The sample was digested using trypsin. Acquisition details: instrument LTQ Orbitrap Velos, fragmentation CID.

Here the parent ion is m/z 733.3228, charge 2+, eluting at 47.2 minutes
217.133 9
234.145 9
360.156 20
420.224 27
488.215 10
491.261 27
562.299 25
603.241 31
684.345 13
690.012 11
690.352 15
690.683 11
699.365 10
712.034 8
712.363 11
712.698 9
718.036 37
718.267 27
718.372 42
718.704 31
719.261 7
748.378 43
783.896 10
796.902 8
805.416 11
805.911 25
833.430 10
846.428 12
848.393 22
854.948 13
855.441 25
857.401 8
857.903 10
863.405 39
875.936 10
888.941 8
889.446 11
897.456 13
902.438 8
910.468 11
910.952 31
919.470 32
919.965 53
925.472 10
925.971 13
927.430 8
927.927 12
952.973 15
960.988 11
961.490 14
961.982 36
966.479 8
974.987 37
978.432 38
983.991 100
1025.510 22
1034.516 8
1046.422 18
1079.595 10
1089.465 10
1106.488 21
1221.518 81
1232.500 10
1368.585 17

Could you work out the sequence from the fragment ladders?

Taking the precursor at m/z 733.3228 with its charge of 2+, we get a neutral mass of 1464.631 Da.

y series, reading in from the C-terminus, initial value water plus a proton (19.018):
y2 234.145: +215.127 = a mass that would fit K + S
y3 420.224: +186.079 = W
y4 491.261: +71.037 = A
y5 562.299: +71.038 = A
y6 748.378: +186.079 = W
y7 863.405: +115.027 = D
y8 978.432: +115.027 = D
y9 1106.488: +128.056 = Q
y10 1221.518: +115.030 = D
y11 1368.585: +147.067 = F
Gap from the last y ion to MH+: 97.05 = P

With a proton (1.007) as the starting point, the b ladder from the N-terminus reads:
b? 360.156: +359.149 = unidentified residues
b? 488.215: +128.059 = Q
b? 603.241: +115.026 = D
b? 718.267: +115.026 = D
b? 1046.422: +328.155 = unidentified residues
b? 1232.500: +186.078 = W
From the last b ion up to MH+ less water: 215.13 = a mass that would fit K + S

From these steps alone: PFDQDDWAAW{215.127}.

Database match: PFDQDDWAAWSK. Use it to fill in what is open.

The gap of 215.127 is SK, calculated 215.127.
Peptide mass: 1464.631 Da (calculated).

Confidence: 0.99
Assigned peaks: {"a2": 217.133, "y2": 234.145, "b3": 360.156, "y3": 420.224, "b4": 488.215, "y4": 491.261, "y5": 562.299, "b5": 603.241, "b6": 718.267, "y6": 748.378, "y7": 863.405, "y8": 978.432, "b9": 1046.422, "y9-NH3": 1089.465, "y9": 1106.488, "y10": 1221.518, "b10": 1232.500, "y11": 1368.585}